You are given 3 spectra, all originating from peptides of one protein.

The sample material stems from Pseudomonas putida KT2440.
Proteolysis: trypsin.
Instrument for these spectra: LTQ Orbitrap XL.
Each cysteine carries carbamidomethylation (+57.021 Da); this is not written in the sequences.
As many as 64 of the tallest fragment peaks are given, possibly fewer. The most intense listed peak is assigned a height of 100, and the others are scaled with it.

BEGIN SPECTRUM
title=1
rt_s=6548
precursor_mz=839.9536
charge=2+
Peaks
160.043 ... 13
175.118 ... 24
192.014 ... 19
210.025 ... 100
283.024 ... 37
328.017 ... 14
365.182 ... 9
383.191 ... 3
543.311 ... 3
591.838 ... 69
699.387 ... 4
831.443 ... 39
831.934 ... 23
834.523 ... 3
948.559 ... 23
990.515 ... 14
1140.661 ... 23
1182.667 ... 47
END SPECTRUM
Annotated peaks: 175.118 is y(1) | 365.182 is b(4)-H2O | 383.191 is b(4) | 543.311 is y(9)(2+) | 591.838 is y(10)(2+) | 699.387 is y(12)(2+) | 831.443 is prec-NH3(2+) | 834.523 is y(7) | 948.559 is y(8) | 1182.667 is y(10)
Best candidate: (-17.03)-QAVTNPHNTLFAVKR - secure

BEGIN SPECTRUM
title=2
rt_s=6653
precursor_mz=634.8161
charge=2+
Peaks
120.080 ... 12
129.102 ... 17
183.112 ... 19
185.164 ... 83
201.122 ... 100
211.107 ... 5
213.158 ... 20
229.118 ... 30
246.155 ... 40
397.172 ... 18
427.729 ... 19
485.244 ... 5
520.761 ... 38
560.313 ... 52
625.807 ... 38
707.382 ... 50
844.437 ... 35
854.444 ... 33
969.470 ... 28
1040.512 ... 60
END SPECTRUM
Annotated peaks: 120.080 is F immonium | 201.122 is a(2) | 211.107 is b(2)-H2O | 229.118 is b(2) | 246.155 is y(2) | 397.172 is b(4)-H2O | 427.729 is y(7)(2+) | 485.244 is y(8)(2+) | 520.761 is y(9)(2+) | 560.313 is y(5) | 625.807 is prec-H2O(2+) | 707.382 is y(6) | 854.444 is y(7) | 969.470 is y(8) | 1040.512 is y(9)
Best candidate: EVADFFGKEAR - secure

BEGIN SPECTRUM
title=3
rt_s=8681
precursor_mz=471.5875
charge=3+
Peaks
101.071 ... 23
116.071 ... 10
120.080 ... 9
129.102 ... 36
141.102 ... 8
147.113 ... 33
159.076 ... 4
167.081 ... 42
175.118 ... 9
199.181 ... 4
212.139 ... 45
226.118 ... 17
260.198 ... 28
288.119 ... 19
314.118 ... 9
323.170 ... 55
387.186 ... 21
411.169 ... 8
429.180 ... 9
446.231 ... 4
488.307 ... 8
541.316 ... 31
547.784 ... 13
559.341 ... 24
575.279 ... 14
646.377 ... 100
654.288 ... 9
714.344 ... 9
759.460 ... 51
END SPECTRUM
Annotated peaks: 101.071 is Q immonium | 129.102 is y(1)-H2O | 147.113 is y(1) | 159.076 is internal SA | 226.118 is internal PQ | 260.198 is y(2) | 288.119 is internal SAE | 314.118 is b(3)-H2O | 323.170 is internal PPQ | 387.186 is internal SAEV | 411.169 is b(4)-H2O | 429.180 is b(4) | 488.307 is y(4) | 541.316 is y(10)(2+) | 559.341 is y(5) | 646.377 is y(6) | 654.288 is b(6) | 759.460 is y(7)
Best candidate: EMAPPQISAEVLK - secure

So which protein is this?
Chaperone protein DnaK (dnaK, Q88DU2).

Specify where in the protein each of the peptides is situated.
QAVTNPHNTLFAVKR (57-71), EMAPPQISAEVLK (109-121), EVADFFGKEAR (352-362).

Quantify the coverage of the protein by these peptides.
39 of 641 residues covered (6%).